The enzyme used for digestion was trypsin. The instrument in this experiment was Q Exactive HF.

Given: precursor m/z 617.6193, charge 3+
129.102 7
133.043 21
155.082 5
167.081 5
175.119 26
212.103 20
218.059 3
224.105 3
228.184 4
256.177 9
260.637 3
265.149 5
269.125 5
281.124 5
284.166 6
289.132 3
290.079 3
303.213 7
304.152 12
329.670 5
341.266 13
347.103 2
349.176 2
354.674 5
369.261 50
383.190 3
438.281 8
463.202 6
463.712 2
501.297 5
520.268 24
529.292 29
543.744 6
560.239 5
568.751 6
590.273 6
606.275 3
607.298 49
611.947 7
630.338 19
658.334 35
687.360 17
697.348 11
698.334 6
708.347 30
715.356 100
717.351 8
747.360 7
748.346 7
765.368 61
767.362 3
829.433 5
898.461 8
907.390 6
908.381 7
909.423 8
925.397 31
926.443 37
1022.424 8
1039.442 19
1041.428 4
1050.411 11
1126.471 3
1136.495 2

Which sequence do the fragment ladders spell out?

Neutral precursor mass: 1849.836 Da, from m/z 617.6193 at charge 3+.

Reading the y ions from the C-terminus, with water plus a proton (19.018) as the start:
y1 175.119: +156.101 = R
y2 303.213: +128.094 = K
y4 520.268: +217.055 = perhaps C(+57.02) + G (order unknown)
y5 607.298: +87.030 = S
y6 708.347: +101.049 = T
y7 765.368: +57.021 = G
y8 925.397: +160.029 = C(+57.02)
y9 1039.442: +114.045 = N
y10 1136.495: +97.053 = P
Going from the last y ion to the whole peptide (MH+): 714.35 = a gap, left open

b ions: N-terminus first, starting mass one proton (1.007):
b2 256.177: +255.170 = perhaps R + V (order unknown)
b3 369.261: +113.084 = L/I
b4 529.292: +160.031 = C(+57.02)
b5 658.334: +129.042 = E
b6 715.356: +57.022 = G
b8 926.443: +211.087 = perhaps N + P (order unknown)

Reading, N- to C-terminus: [255.170]LC(cam)EGPNC(cam)GTS[217.055]KR (unresolved stretches are given as masses). I and L are not distinguished.

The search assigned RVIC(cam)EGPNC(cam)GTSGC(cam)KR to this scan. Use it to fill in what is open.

- RV: calculated 255.170, observed 255.170
- GC(cam): calculated 217.052, observed 217.055
The whole peptide comes to 1849.835 Da, against 1849.836 measured.

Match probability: 0.99
Labelled peaks: b6 = 715.356 | y7 = 765.368 | b3 = 369.261 | y5 = 607.298 | b8 = 926.443 | b5 = 658.334 | y8 = 925.397 | y6 = 708.347 | b4 = 529.292 | y1 = 175.119 | y4 = 520.268 | imm C(cam) = 133.043 | PN internal = 212.103 | y9 = 1039.442 | a5 = 630.338 | a6 = 687.360 | a3 = 341.266 | y5^2 = 304.152 | b6-H2O = 697.348 | b2 = 256.177 | b8-NH3 = 909.423 | a8 = 898.461 | parent-NH3^3 = 611.947 | y7-H2O = 747.360 | y2 = 303.213 | y7-NH3 = 748.346 | b9^2 = 543.744 | b6-NH3 = 698.334 | y8^2 = 463.202 | y8-H2O = 907.390 | y5-NH3 = 590.273 | y10^2 = 568.751 | y10-NH3^2 = 560.239 | b4^2 = 265.149 | b5^2 = 329.670 | a4 = 501.297 | y6^2 = 354.674 | GPN internal = 269.125 | GP internal = 155.082 | a2 = 228.184 | C(cam)E internal = 290.079 | b10-NH3 = 1126.471 | y4^2 = 260.637 | C(cam)K internal = 289.132 | y7^2 = 383.190 | C(cam)G internal = 218.059 | C(cam)EG internal = 347.103 | y10 = 1136.495 | b6-H2O^2 = 349.176